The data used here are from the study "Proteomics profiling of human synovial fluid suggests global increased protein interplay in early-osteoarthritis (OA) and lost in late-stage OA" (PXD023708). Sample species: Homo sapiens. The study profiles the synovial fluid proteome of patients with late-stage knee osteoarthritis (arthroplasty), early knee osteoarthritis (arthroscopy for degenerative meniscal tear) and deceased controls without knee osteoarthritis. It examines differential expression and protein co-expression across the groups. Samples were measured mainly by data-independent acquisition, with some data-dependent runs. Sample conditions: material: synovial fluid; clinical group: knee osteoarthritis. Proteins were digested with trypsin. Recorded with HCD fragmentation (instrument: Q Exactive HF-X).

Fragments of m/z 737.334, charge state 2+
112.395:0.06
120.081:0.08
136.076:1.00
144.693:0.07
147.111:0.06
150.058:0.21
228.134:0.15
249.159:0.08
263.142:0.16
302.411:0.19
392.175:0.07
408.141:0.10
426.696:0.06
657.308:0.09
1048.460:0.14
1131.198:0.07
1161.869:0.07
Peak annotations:
  150.058 y1
  263.142 y2
  228.134 b2
  1048.460 b9
  408.141 internal DEY
  120.081 immonium F
  136.076 immonium Y
Best candidate: VQLSNDFDEYIM
Assignment confidence: 0.90
Next best: nothing close
PTMs: none
Bond coverage: 4 of 11
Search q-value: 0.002
Precursor neutral mass: 1472.653 Da
Cleavage: one end was not made by the enzyme